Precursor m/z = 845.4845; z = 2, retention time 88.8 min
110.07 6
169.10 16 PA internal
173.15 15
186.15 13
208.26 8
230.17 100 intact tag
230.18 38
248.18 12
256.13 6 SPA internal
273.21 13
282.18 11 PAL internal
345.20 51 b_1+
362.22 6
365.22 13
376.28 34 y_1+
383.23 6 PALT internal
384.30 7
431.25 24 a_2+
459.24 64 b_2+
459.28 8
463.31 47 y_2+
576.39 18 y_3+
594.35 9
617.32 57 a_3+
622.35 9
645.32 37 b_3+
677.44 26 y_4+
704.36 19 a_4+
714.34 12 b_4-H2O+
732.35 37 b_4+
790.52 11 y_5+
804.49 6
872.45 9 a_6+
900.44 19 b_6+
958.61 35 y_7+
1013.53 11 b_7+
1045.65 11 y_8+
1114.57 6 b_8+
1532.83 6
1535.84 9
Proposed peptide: [TMT6plex]-DNWSPALTISK[TMT6plex] [near certain]
Modified residues: a TMT 6/10/11-plex tag on the N-terminus and a TMT 6/10/11-plex tag on K11; Elemental formula: C71[13C]8H126N16[15N]2O22; Theoretical neutral mass: 1688.9503 Da; Precursor error: +2.4 ppm; Cleavages seen: 9 of 10; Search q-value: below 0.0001; Neutral mass: 1688.954 Da; Order not shown by the fragments: P5-A6

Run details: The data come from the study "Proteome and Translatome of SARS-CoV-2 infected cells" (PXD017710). The biological material was derived from Homo sapiens. Sample conditions: run type: fraction series; material: cells; fraction: 6. Digestion of the proteins employed trypsin. Fragmentation was carried out by HCD, with Q Exactive HF as the instrument.